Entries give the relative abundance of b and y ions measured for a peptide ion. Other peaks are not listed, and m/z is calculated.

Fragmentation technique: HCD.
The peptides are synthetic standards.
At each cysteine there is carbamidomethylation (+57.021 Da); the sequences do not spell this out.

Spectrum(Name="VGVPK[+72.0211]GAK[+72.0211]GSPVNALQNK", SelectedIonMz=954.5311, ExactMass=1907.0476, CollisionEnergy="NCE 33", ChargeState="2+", mass_to_charge=[147.113, 157.097, 256.166, 261.156, 389.214, 502.298, 573.336, 687.378, 778.426, 826.952, 883.500, 970.532, 1027.553, 1227.669, 1298.706, 1355.728, 1555.844, 1652.897], ab=[18.3, 7.6, 5.9, 19.9, 19.4, 12.4, 9.2, 18.0, 6.5, 100.0, 43.1, 11.4, 44.2, 27.1, 10.9, 42.9, 5.8, 7.7], assignment=["y1", "b2", "b3", "y2", "y3", "y4", "y5", "y6", "y14^2", "y15^2", "y8", "y9", "y10", "y11", "y12", "y13", "y14", "y15"])

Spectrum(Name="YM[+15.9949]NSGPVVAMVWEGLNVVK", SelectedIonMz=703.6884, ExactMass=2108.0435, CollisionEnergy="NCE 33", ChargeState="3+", mass_to_charge=[147.113, 173.128, 246.181, 311.106, 345.250, 425.149, 459.293, 472.764, 512.181, 569.202, 572.377, 629.398, 666.255, 758.441, 765.324, 864.392, 935.429, 944.520, 1043.588, 1066.470, 1165.538, 1174.629, 1245.666], ab=[22.2, 7.6, 15.3, 9.8, 6.6, 6.5, 22.4, 2.9, 4.2, 18.9, 4.7, 62.8, 5.9, 47.7, 50.4, 15.2, 31.0, 100.0, 31.8, 10.9, 7.4, 16.9, 10.0], assignment=["y1", "y3^2", "y2", "b2", "y3", "b3", "y4", "y8^2", "b4", "b5", "y5", "y6", "b6", "y7", "b7", "b8", "b9", "y8", "y9", "b10", "b11", "y10", "y11"])

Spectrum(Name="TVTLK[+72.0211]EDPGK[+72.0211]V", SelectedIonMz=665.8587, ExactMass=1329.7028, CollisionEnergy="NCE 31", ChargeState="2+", mass_to_charge=[118.086, 201.123, 302.171, 308.189, 318.202, 375.224, 415.255, 430.224, 458.735, 472.277, 507.261, 587.304, 607.319, 615.371, 744.414, 859.441, 916.462, 956.494, 1013.515, 1213.631], ab=[55.9, 78.5, 61.8, 1.4, 72.5, 20.7, 51.0, 5.5, 3.0, 100.0, 1.7, 29.2, 1.4, 23.0, 26.5, 89.3, 10.8, 3.7, 27.8, 5.7], assignment=["y1", "b2", "b3", "b5^2", "y2", "y3", "b4", "b7^2", "y7^2", "y4", "b9^2", "y5", "b10^2", "b5", "b6", "b7", "y7", "b8", "b9", "b10"])

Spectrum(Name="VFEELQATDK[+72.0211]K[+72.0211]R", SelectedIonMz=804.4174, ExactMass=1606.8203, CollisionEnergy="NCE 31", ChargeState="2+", mass_to_charge=[175.119, 247.144, 375.235, 376.187, 495.764, 505.229, 575.351, 617.304, 618.313, 681.349, 690.378, 746.372, 754.883, 791.426, 817.409, 862.463, 918.457, 990.521, 1033.484, 1103.605, 1232.648, 1361.691, 1508.759], ab=[52.6, 55.3, 6.7, 27.8, 0.9, 21.1, 19.9, 12.6, 4.6, 0.2, 16.6, 3.8, 2.3, 57.7, 1.8, 100.0, 1.0, 63.7, 3.2, 26.2, 26.3, 25.4, 2.2], assignment=["y1", "b2", "y2", "b3", "y7^2", "b4", "y3", "b10^2", "b5", "y10^2", "y4", "b6", "y11^2", "y5", "b7", "y6", "b8", "y7", "b9", "y8", "y9", "y10", "y11"])

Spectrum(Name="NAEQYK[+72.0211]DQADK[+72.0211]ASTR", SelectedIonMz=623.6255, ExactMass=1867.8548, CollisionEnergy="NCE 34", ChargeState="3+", mass_to_charge=[175.119, 186.087, 276.167, 315.130, 317.680, 363.199, 375.193, 403.688, 434.236, 443.188, 461.201, 606.252, 634.352, 749.379, 806.368, 820.416, 921.395, 948.474, 1063.501, 1263.618, 1426.681], ab=[38.1, 38.6, 8.8, 30.8, 5.1, 44.4, 5.6, 2.6, 88.3, 21.8, 3.4, 20.0, 71.9, 100.0, 9.5, 74.8, 7.4, 26.6, 46.3, 6.6, 3.9], assignment=["y1", "b2", "y2", "b3", "y5^2", "y3", "y6^2", "b6^2", "y4", "b4", "b7^2", "b5", "y5", "y6", "b6", "y7", "b7", "y8", "y9", "y10", "y11"])

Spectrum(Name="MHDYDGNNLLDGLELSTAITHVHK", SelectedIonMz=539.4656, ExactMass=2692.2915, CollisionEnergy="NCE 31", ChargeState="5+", mass_to_charge=[147.113, 260.653, 269.107, 269.161, 311.177, 331.854, 360.126, 383.240, 384.134, 403.238, 453.761, 474.169, 497.277, 507.607, 530.711, 545.302, 547.197, 553.819, 587.253, 618.341, 621.347, 662.224, 674.883, 716.375, 719.245, 734.431, 760.907, 805.468, 817.449, 833.288, 906.516, 947.331, 980.441, 993.548, 1060.415, 1106.632, 1173.499, 1235.674, 1288.526, 1345.548], ab=[68.8, 3.6, 24.2, 16.5, 18.2, 5.7, 3.8, 31.9, 8.8, 30.0, 21.1, 29.3, 100.0, 4.8, 19.3, 15.8, 29.2, 31.9, 6.1, 57.0, 34.1, 11.1, 5.5, 8.7, 14.5, 26.8, 14.3, 14.1, 10.4, 25.9, 10.3, 38.9, 3.1, 14.4, 9.6, 5.9, 8.3, 5.1, 1.1, 8.1], assignment=["y1", "y4^2", "b2", "y7^3", "y5^2", "y9^3", "b6^2", "y3", "b3", "y7^2", "y8^2", "b8^2", "y9^2", "y14^3", "b9^2", "y15^3", "b4", "y10^2", "b10^2", "y11^2", "y5", "b5", "y12^2", "y20^3", "b6", "y6", "y14^2", "y7", "y15^2", "b7", "y8", "b8", "b18^2", "y9", "b9", "y10", "b10", "y11", "b11", "b12"])

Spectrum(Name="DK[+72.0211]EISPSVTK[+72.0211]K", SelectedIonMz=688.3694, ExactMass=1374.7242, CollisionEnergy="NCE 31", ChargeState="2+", mass_to_charge=[147.113, 316.150, 347.229, 415.201, 445.193, 448.277, 515.259, 547.345, 558.277, 634.377, 731.430, 818.462, 928.462, 931.546, 1029.510, 1060.589], ab=[20.6, 100.0, 16.0, 0.4, 92.0, 25.5, 7.6, 6.2, 10.9, 6.3, 48.3, 75.0, 0.9, 30.9, 1.6, 36.1], assignment=["y1", "b2", "y2", "b7^2", "b3", "y3", "b9^2", "y4", "b4", "y5", "y6", "y7", "b8", "y8", "b9", "y9"])

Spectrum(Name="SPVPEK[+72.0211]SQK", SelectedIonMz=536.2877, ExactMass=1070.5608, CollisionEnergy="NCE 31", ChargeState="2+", mass_to_charge=[147.113, 185.092, 275.171, 284.160, 346.185, 362.203, 394.711, 444.245, 463.235, 492.772, 510.256, 562.320, 691.362, 788.415, 887.483], ab=[18.1, 56.6, 5.6, 21.3, 1.0, 5.6, 16.2, 3.0, 2.7, 4.8, 1.5, 9.5, 3.3, 100.0, 11.0], assignment=["y1", "b2", "y2", "b3", "y5^2", "y3", "y6^2", "y7^2", "b8^2", "y8^2", "b5", "y4", "y5", "y6", "y7"])

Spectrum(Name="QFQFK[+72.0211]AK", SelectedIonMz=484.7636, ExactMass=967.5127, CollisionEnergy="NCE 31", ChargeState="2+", mass_to_charge=[147.113, 218.150, 276.134, 404.193, 418.266, 420.734, 565.334, 693.393, 822.414, 840.461], ab=[88.0, 88.8, 30.6, 7.2, 92.1, 6.5, 100.0, 54.1, 5.1, 11.0], assignment=["y1", "y2", "b2", "b3", "y3", "y6^2", "y4", "y5", "b6", "y6"])

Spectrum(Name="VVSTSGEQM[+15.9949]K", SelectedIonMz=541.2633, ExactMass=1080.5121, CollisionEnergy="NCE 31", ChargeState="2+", mass_to_charge=[147.113, 199.144, 286.176, 294.148, 348.155, 387.224, 398.679, 422.207, 442.195, 474.256, 491.729, 551.249, 608.271, 695.303, 788.378, 796.351, 883.383, 982.451], ab=[2.5, 72.1, 10.0, 10.6, 2.6, 0.3, 1.2, 4.4, 2.9, 0.4, 0.6, 1.8, 15.4, 30.2, 0.8, 20.5, 100.0, 11.5], assignment=["y1", "b2", "b3", "y2", "y6^2", "b4", "y7^2", "y3", "y8^2", "b5", "y9^2", "y4", "y5", "y6", "b8", "y7", "y8", "y9"])